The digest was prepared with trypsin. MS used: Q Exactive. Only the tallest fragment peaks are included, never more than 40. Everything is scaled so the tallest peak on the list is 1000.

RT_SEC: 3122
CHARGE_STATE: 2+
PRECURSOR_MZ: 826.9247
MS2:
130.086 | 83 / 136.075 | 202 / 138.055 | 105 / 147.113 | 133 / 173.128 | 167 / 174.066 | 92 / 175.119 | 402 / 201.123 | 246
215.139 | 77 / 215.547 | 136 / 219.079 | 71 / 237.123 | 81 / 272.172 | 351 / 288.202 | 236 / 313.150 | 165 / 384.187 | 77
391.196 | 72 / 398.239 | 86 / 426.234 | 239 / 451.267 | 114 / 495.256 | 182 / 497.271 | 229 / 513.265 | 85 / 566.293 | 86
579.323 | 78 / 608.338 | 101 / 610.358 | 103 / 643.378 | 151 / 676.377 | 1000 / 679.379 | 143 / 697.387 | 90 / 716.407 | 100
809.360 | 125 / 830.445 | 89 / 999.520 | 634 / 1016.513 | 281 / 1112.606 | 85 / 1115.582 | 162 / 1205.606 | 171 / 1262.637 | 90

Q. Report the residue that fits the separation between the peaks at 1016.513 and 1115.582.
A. The residue matching the gap of 99.069 is valine (V), residue mass 99.068.

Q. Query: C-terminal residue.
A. R, that is, arginine.

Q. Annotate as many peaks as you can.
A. 175.119 = y1 +R, 716.407 = y6, 830.445 = y7 +N, 1016.513 = y9 +GE, 1115.582 = y10 +V, 1262.637 = y11 +F, 201.123 = b2 +TV, 391.196 = b3 +W[Trp->Kynurenin], 173.128 = a2, 313.150 = internal NPT

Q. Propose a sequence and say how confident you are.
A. TVW[Trp->Kynurenin]FVGENPTKNTR
Confidence: highly likely, 90%

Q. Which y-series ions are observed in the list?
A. y1, y6, y7, y9, y10 and y11.

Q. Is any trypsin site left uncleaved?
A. Total missed: 1 (after K11).

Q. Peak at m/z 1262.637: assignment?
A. For m/z 1262.637, the assignment is y11: the last 11 residues (FVGENPTKNTR), charge 1+.

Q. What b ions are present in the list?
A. b2 and b3.